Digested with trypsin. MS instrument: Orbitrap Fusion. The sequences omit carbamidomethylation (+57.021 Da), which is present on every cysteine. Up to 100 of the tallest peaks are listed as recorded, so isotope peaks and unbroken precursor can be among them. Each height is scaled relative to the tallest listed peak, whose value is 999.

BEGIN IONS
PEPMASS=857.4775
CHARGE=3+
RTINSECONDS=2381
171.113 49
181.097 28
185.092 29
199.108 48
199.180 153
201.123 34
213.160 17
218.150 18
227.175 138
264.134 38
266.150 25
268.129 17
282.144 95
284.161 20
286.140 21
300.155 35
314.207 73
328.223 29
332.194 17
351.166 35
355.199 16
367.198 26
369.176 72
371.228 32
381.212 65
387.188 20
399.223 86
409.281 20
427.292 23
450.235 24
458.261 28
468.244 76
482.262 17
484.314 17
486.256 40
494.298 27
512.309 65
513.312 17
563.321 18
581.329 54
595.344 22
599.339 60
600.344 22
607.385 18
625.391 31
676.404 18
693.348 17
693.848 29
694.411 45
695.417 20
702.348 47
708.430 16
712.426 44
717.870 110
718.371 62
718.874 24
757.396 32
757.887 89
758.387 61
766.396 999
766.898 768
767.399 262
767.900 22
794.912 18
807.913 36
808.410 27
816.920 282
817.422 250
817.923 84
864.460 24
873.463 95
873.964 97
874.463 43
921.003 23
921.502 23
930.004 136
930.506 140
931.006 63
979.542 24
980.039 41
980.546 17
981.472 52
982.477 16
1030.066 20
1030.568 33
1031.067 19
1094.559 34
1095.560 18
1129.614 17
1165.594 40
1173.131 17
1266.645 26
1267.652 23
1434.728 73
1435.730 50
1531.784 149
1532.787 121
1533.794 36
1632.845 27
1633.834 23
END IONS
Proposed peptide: IISPTTVLLTPPATALSYRNENAK
Match confidence: 99%
Other contenders: -
Formula: C115H192N30O36
Share of listed intensity explained: 87%
Measured neutral mass: 2569.411 Da
Peak annotations: 218.150 [y2], 332.194 [y3], 981.472 [y8], 1094.559 [y9], 1165.594 [y10], 1266.645 [y11], 1434.728 [y13], 717.870 [y13(2+)], 1531.784 [y14], 766.396 [y14(2+)], 1632.845 [y15], 816.920 [y15(2+)], 873.463 [y16(2+)], 930.004 [y17(2+)], 979.542 [y18(2+)], 1030.066 [y19(2+)], 227.175 [b2], 314.207 [b3], 512.309 [b5], 712.426 [b7], 201.123 [y2-NH3], 757.396 [y14-H2O(2+)], 757.887 [y14-NH3(2+)], 807.913 [y15-H2O(2+)], 864.460 [y16-H2O(2+)], 921.003 [y17-H2O(2+)], 494.298 [b5-H2O], 595.344 [b6-H2O], 694.411 [b7-H2O], 199.180 [a2], 484.314 [a5], 171.113 [PT-CO internal], 181.097 [PT-H2O internal], 185.092 [SP internal], 199.108 [PT internal], 213.160 [VL internal], 266.150 [PPA internal], 268.129 [SPT-H2O internal], 282.144 [PTT-H2O internal], 286.140 [SPT internal], 300.155 [PTT internal], 328.223 [LLT internal], 367.198 [TPPA internal], 387.188 [SPTT internal], 399.223 [ISPT internal], 427.292 [TVLL internal], 625.391 [PTTVLL internal], 513.312 [b5 13C], 695.417 [b7-H2O 13C], 718.371 [y13(2+) 13C], 718.874 [y13(2+) 13C2], 758.387 [y14-NH3(2+) 13C], 766.898 [y14(2+) 13C], 767.399 [y14(2+) 13C2], 767.900 [y14(2+) 13C3], 808.410 [y15-H2O(2+) 13C], 817.422 [y15(2+) 13C], 817.923 [y15(2+) 13C2], 873.964 [y16(2+) 13C], 874.463 [y16(2+) 13C2], 921.502 [y17-H2O(2+) 13C], 930.506 [y17(2+) 13C], 931.006 [y17(2+) 13C2], 980.039 [y18(2+) 13C], 980.546 [y18(2+) 13C2], 982.477 [y8 13C], 1030.568 [y19(2+) 13C], 1031.067 [y19(2+) 13C2], 1095.560 [y9 13C], 1267.652 [y11 13C], 1435.730 [y13 13C], 1532.787 [y14 13C], 1533.794 [y14 13C2]